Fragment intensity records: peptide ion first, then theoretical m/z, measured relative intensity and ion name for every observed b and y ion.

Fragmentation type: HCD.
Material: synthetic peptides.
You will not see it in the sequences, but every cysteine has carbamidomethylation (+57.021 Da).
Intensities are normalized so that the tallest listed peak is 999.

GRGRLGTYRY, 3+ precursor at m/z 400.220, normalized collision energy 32
	182.081 / 180 <y1+>
	214.130 / 577 <b2+>
	271.151 / 26 <b3+>
	299.183 / 52 <b6++>
	301.650 / 46 <y4++>
	338.182 / 256 <y2+>
	349.706 / 215 <b7++>
	431.238 / 306 <b8++>
	464.754 / 33 <y7++>
	493.264 / 999 <y8++>
	501.246 / 558 <y3+>
	602.293 / 419 <y4+>
	659.315 / 716 <y5+>
	772.399 / 224 <y6+>

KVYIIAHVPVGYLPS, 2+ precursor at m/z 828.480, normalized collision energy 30
	203.103 / 999 <y2+>
	228.171 / 20 <b2+>
	316.187 / 88 <y3+>
	391.234 / 16 <b3+>
	413.253 / 23 <b7++>
	462.787 / 43 <b8++>
	504.318 / 21 <b4+>
	511.313 / 15 <b9++>
	560.847 / 25 <b10++>
	589.358 / 80 <b11++>
	617.402 / 36 <b5+>
	670.890 / 174 <b12++>
	688.439 / 20 <b6+>
	727.432 / 63 <b13++>
	732.393 / 34 <y7+>
	775.958 / 6 <b14++>
	825.498 / 77 <b7+>
	831.461 / 6 <y8+>
	924.567 / 348 <b8+>
	1021.619 / 11 <b9+>
	1039.557 / 9 <y10+>
	1120.688 / 22 <b10+>
	1152.641 / 5 <y11+>
	1177.709 / 25 <b11+>
	1340.772 / 78 <b12+>
	1428.789 / 9 <y13+>
	1453.857 / 113 <b13+>

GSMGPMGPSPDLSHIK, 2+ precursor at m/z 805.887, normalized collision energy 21
	147.113 / 54 <y1+>
	260.197 / 80 <y2+>
	333.123 / 92 <b4+>
	397.256 / 75 <y3+>
	484.288 / 91 <y4+>
	561.216 / 192 <b6+>
	597.372 / 109 <y5+>
	618.237 / 296 <b7+>
	639.829 / 999 <y12++>
	668.340 / 990 <y13++>
	715.290 / 59 <b8+>
	732.834 / 131 <b15++>
	733.860 / 539 <y14++>
	777.376 / 124 <y15++>
	802.322 / 78 <b9+>
	809.452 / 148 <y7+>
	993.536 / 828 <y9+>
	1014.402 / 63 <b11+>
	1050.558 / 688 <y10+>
	1181.598 / 103 <y11+>
	1278.651 / 203 <y12+>

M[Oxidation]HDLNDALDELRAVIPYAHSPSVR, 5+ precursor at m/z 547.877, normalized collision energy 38
	175.119 / 309 <y1+>
	285.102 / 296 <b2+>
	314.131 / 80 <b5++>
	341.685 / 356 <y6++>
	371.645 / 205 <b6++>
	377.204 / 124 <y7++>
	400.129 / 381 <b3+>
	458.272 / 814 <y4+>
	458.735 / 72 <y8++>
	507.262 / 526 <y9++>
	513.213 / 289 <b4+>
	545.304 / 999 <y5+>
	603.992 / 293 <y16+++>
	627.255 / 140 <b5+>
	641.686 / 224 <y17+++>
	665.365 / 102 <y18+++>
	682.363 / 637 <y6+>
	742.282 / 448 <b6+>
	753.400 / 378 <y7+>
	813.320 / 153 <b7+>
	905.484 / 57 <y16++>
	916.464 / 215 <y8+>
	1013.516 / 371 <y9+>

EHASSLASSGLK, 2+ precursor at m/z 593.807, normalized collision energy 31
	147.113 / 125 <y1+>
	260.197 / 38 <y2+>
	267.109 / 868 <b2+>
	317.218 / 83 <y3+>
	338.146 / 335 <b3+>
	348.669 / 4 <b7++>
	392.185 / 3 <b8++>
	404.250 / 101 <y4+>
	425.178 / 44 <b4+>
	491.282 / 176 <y5+>
	512.210 / 17 <b5+>
	529.285 / 426 <y11++>
	562.320 / 212 <y6+>
	625.294 / 36 <b6+>
	675.404 / 140 <y7+>
	696.331 / 27 <b7+>
	762.436 / 234 <y8+>
	783.363 / 8 <b8+>
	849.468 / 627 <y9+>
	870.395 / 5 <b9+>
	920.505 / 999 <y10+>
	927.417 / 32 <b10+>
	1040.501 / 21 <b11+>
	1057.564 / 2 <y11+>

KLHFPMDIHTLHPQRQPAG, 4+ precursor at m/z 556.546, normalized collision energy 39
	127.087 / 15 <b3+++>
	147.076 / 27 <y2+>
	242.186 / 80 <b2+>
	244.129 / 150 <y3+>
	312.187 / 37 <b5++>
	372.188 / 16 <y4+>
	377.204 / 393 <y7++>
	377.707 / 165 <b6++>
	379.245 / 163 <b3+>
	414.555 / 79 <y11+++>
	435.221 / 47 <b7++>
	445.733 / 118 <y8++>
	452.249 / 34 <y12+++>
	502.275 / 25 <y9++>
	526.314 / 178 <b4+>
	528.289 / 155 <y5+>
	552.799 / 72 <y10++>
	560.292 / 37 <b9++>
	566.623 / 69 <y15+++>
	610.816 / 42 <b10++>
	621.329 / 203 <y11++>
	656.347 / 189 <y6+>
	661.332 / 38 <y17+++>
	677.871 / 47 <y12++>
	735.384 / 85 <y13++>
	735.887 / 54 <b12++>
	753.400 / 999 <y7+>
	754.407 / 352 <b6+>
	800.904 / 59 <y14++>
	849.431 / 70 <y15++>
	869.434 / 102 <b7+>
	890.459 / 250 <y8+>
	982.518 / 44 <b8+>
	1003.543 / 87 <y9+>
	1104.591 / 83 <y10+>
	1241.650 / 26 <y11+>

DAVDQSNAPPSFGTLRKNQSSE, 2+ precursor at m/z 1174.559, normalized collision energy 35
	148.060 / 20 <y1+>
	187.071 / 410 <b2+>
	235.092 / 25 <y2+>
	286.140 / 380 <b3+>
	401.167 / 340 <b4+>
	450.183 / 21 <y4+>
	529.225 / 138 <b5+>
	564.226 / 43 <y5+>
	616.257 / 158 <b6+>
	692.321 / 94 <y6+>
	725.868 / 208 <y13++>
	730.300 / 70 <b7+>
	774.394 / 999 <y14++>
	801.337 / 349 <b8+>
	809.913 / 66 <y15++>
	848.422 / 124 <y7+>
	910.450 / 58 <y17++>
	961.506 / 78 <y8+>
	974.480 / 62 <y18++>
	1031.993 / 46 <y19++>
	1062.554 / 56 <y9+>
	1117.046 / 49 <y21++>
	1119.575 / 265 <y10+>
	1266.644 / 119 <y11+>
	1353.676 / 86 <y12+>
	1450.729 / 187 <y13+>
	1547.781 / 260 <y14+>